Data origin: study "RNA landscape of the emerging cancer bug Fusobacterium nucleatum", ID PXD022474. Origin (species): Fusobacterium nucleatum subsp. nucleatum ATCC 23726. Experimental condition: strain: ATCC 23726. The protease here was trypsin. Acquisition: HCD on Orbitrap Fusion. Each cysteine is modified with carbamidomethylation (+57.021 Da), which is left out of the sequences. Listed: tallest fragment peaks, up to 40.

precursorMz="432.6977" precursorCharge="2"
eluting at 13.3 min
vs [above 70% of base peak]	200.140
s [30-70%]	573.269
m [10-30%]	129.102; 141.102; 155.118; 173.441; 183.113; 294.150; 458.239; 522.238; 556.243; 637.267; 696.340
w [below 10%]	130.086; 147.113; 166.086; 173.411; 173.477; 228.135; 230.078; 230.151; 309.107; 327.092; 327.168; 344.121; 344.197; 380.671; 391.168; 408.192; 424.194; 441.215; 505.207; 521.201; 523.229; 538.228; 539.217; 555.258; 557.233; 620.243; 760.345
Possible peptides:
1. NIDNNM[Oxidation]K, 0.99
PTMs: oxidation on M6
Formula: C33H57N11O14S
Calculated monoisotopic mass: 863.3807 Da
Intensity explained: 57%
Backbone bonds with an ion: 5 of 6
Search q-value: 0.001
Residues whose order the peaks leave open: N1-I2
Peak identities: y1-H2O+ (129.10) | y1-NH3+ (130.09) | y1+ (147.11) | a2+ (200.14) | b2+ (228.14) | y2-CH4SO+ (230.15) | y2+ (294.15) | int(DNN) (344.12) | y3-CH4SO+ (344.20) | y3-NH3+ (391.17) | y3+ (408.19) | y4-CH4SO+ (458.24) | y4-NH3+ (505.21) | y4+ (522.24) | y5-CH4SO+ (573.27) | y5-NH3+ (620.24) | y5+ (637.27)